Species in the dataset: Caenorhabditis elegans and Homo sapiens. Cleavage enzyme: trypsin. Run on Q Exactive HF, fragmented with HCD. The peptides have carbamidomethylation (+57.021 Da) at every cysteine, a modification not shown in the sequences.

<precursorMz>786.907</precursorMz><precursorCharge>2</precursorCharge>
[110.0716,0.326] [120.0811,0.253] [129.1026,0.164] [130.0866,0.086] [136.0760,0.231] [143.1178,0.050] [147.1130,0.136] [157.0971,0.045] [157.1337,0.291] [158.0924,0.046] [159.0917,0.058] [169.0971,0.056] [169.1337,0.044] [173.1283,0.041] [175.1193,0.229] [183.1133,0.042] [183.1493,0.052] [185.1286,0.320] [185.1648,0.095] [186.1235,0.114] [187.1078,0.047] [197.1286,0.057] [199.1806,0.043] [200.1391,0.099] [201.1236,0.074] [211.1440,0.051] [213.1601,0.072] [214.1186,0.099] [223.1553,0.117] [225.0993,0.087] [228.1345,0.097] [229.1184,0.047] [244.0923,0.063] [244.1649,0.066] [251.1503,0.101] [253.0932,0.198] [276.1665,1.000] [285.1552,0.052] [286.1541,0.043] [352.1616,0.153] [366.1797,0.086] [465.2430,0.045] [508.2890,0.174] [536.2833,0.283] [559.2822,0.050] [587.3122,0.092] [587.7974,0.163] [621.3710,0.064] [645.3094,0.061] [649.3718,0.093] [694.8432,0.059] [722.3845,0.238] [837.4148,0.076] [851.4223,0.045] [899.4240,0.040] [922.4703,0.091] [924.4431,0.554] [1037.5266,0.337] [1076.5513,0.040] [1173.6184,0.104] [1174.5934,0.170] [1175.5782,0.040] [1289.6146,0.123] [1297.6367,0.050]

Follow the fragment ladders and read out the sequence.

Precursor neutral mass is 1571.799 Da (m/z 786.907, charge state 2+).

y ladder, read from the C-terminal end, beginning with water plus a proton (19.018):
y1 175.1193: +156.1015 = R
y2 276.1665: +101.0472 = T
y? 722.3845: +446.2180 = a gap, left open
y? 837.4148: +115.0303 = D
y? 924.4431: +87.0283 = S
y? 1037.5266: +113.0835 = L/I
y? 1174.5934: +137.0668 = H
y? 1289.6146: +115.0212 = D
Gap from the last y ion to MH+: 283.19 = a gap, left open

b series from the N-terminal end, starting value H+ (1.007):
b2 185.1286: +184.1213 = a gap that may be A + L/I (this step gives no order)
b? 536.2833: +351.1547 = a gap, left open
b? 649.3718: +113.0885 = L/I
b? 851.4223: +202.0505 = a gap that may be D + S (this step gives no order)
b? 922.4703: +71.0480 = A
b? 1297.6367: +375.1664 = a gap, left open
The gap from the last b ion to the whole peptide (MH+, less water) is 257.16, which corresponds to a gap that may be R + T (this step gives no order)

From b 185.1286, y 1289.6146 and the neutral mass: 99.07 = V

That gives <gap 184.1213>VDHLSDA<gap 375.1664>TR; these steps do not settle the rest. Any L could be I.

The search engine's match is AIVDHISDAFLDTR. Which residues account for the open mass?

Gap 184.1213 -> AI (184.121)
Gap 375.1664 -> FLD (375.179)
Total: 1571.794 Da calculated, 1571.799 Da from the precursor.

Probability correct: 99%
Marked peaks:
mz,ion
110.0716,immonium H
120.0811,immonium F
157.1337,a2
158.0924,y1-NH3
173.1283,int(IS-CO)
175.1193,y1
183.1133,int(IS-H2O)
185.1286,b2
185.1648,int(IV-CO)
201.1236,int(IS)
213.1601,int(IV)
223.1553,int(HI-CO)
225.0993,int(DH-CO)
229.1184,int(LD)
251.1503,int(HI)
253.0932,int(DH)
276.1665,y2
352.1616,int(VDH)
366.1797,int(DHI)
465.2430,int(IVDH)
508.2890,a5
536.2833,b5
587.7974,y10 2+
621.3710,a6
645.3094,y11 2+
649.3718,b6
694.8432,y12 2+
722.3845,y6
837.4148,y7
851.4223,b8
922.4703,b9
924.4431,y8
1037.5266,y9
1174.5934,y10
1289.6146,y11
1297.6367,b12